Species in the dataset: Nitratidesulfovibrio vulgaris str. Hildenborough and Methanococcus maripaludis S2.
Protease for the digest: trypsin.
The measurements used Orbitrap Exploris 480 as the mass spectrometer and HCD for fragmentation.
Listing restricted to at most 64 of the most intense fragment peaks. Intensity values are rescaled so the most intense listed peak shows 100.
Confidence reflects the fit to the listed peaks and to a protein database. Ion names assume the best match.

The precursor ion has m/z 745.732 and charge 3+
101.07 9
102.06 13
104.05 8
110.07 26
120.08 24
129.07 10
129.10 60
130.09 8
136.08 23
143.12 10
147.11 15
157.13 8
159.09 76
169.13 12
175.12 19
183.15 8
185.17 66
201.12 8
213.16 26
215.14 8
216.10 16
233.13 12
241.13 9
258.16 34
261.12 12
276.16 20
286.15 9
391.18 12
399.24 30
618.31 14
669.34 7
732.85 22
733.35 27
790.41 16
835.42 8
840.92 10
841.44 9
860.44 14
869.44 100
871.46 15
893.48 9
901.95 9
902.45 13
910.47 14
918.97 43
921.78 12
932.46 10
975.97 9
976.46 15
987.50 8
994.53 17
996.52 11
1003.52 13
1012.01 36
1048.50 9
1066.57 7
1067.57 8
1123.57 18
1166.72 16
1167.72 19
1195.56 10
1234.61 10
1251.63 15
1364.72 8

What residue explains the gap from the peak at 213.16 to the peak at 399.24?
The residue matching the gap of 186.08 is tryptophan (W), residue mass 186.08.

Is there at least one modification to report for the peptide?
Negative.

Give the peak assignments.
101.07 Q immonium | 102.06 E immonium | 120.08 F immonium | 129.10 y1-18 | 130.09 y1-17 | 147.11 y1 | 159.09 W immonium | 185.17 a2 | 213.16 b2 | 216.10 int(TN) | 276.16 y2 | 286.15 int(WV) | 391.18 y3 | 399.24 b3 | 618.31 y5 | 790.41 y13(2+) | 840.92 y14(2+) | 860.44 y15-18(2+) | 869.44 y15(2+) | 893.48 y7 | 910.47 y16-17(2+) | 918.97 y16(2+) | 994.53 y8 | 1012.01 y17(2+) | 1123.57 y9 | 1234.61 y10-17 | 1251.63 y10 | 1364.72 y11

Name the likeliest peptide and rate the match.
VIWVGTTNLQETFKNIDEK
Chance of being right: 0.99

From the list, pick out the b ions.
b2 and b3.